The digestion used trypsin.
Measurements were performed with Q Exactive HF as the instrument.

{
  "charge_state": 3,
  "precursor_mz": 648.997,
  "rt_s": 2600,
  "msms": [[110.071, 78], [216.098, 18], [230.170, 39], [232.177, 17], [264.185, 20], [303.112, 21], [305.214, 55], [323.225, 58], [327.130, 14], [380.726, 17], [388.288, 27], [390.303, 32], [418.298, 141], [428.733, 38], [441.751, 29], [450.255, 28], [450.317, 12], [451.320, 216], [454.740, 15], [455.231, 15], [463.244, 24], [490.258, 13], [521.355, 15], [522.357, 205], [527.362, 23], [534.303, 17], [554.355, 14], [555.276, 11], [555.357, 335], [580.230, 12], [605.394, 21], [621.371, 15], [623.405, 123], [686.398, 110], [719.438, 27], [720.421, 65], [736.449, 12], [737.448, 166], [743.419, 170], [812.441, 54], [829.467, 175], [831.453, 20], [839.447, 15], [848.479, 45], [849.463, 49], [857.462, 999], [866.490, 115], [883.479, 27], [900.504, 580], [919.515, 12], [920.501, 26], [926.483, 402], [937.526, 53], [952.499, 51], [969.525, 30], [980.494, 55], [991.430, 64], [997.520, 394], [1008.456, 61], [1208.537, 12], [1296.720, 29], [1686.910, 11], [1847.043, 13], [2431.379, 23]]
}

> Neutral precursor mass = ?
M = (m/z − 1.00728) × 3 = 1943.969 Da.

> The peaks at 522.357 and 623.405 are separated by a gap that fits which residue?
The gap is 101.048, which matches threonine (T), residue mass 101.048.

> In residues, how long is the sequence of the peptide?
12 residues long.

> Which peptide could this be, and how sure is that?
{"[+304.2071]-IHMGNC[+47.9847]AENTAK[+304.2071]": "probable, 90%"}

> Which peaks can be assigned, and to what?
* 451.320 = y1
* 522.357 = y2
* 623.405 = y3
* 737.448 = y4
* 866.490 = y5
* 937.526 = y6
* 418.298 = b1
* 555.357 = b2
* 686.398 = b3
* 743.419 = b4
* 857.462 = b5
* 1008.456 = b6
* 1208.537 = b8
* 605.394 = y3-H2O
* 719.438 = y4-H2O
* 720.421 = y4-NH3
* 848.479 = y5-H2O
* 849.463 = y5-NH3
* 919.515 = y6-H2O
* 920.501 = y6-NH3
* 839.447 = b5-H2O
* 991.430 = b6-NH3
* 390.303 = a1
* 527.362 = a2
* 829.467 = a5
* 216.098 = internal NT
* 303.112 = internal MGN
* 110.071 = imm. H
* 305.214 = tag ion